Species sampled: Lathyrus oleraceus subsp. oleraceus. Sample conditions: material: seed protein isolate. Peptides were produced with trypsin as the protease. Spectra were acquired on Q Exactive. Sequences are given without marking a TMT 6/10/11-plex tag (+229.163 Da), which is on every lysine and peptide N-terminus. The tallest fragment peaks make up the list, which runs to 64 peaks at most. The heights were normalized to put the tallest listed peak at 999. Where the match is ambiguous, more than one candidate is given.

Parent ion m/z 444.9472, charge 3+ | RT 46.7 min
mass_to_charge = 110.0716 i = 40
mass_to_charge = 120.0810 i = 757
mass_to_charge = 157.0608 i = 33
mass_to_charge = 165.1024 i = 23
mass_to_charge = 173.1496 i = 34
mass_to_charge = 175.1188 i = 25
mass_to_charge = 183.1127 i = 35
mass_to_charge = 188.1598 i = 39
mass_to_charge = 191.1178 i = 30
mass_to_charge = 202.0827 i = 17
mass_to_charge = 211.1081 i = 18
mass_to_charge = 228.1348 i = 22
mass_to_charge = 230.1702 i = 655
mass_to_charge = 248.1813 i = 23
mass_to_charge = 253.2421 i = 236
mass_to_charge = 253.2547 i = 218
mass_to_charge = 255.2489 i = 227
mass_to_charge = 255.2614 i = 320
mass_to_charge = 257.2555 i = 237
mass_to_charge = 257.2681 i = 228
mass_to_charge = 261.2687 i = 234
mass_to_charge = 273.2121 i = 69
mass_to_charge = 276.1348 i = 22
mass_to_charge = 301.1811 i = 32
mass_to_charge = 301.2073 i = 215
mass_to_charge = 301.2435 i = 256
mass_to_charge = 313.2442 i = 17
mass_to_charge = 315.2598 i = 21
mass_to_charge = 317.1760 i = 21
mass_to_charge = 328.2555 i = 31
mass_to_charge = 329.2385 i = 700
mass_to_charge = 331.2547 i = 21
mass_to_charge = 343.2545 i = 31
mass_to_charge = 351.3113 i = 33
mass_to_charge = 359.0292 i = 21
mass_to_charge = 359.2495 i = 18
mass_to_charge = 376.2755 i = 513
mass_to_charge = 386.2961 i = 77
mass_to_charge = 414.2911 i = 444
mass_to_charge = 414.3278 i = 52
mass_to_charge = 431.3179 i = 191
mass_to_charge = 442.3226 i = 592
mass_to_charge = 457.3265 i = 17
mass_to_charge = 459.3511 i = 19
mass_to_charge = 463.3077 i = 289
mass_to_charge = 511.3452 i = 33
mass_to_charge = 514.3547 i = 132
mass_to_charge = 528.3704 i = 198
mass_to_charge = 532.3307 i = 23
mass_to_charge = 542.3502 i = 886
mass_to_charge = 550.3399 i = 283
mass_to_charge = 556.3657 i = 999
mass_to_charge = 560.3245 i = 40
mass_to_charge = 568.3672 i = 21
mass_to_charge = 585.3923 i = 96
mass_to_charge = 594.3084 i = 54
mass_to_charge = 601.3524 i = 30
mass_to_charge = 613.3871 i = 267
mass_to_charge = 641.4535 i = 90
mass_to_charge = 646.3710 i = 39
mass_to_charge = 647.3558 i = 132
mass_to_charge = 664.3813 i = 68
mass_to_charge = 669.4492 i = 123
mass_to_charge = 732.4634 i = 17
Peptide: VLNLNSSK
Estimated probability: 99%
Other possibilities: none in contention
Mods: only the fixed ones
Calculated mass: 1331.8178 Da
Matched intensity: 47%
Cleavages seen: 7 of 7
Fragment matches: 556.3657 [b3]; 329.2385 [b1]; 230.1702 [cleaved tag]; 442.3226 [b2]; 376.2755 [y1]; 463.3077 [y2]; 550.3399 [y3]; 301.2435 [a1]; 528.3704 [a3]; 647.3558 [y4-17]; 669.4492 [b4]; 641.4535 [a4]; 664.3813 [y4]; 414.3278 [a2]; 646.3710 [y4-18]; 532.3307 [y3-18]; 228.1348 [int(LN)]; 359.2495 [y1-17]; 202.0827 [int(NS)]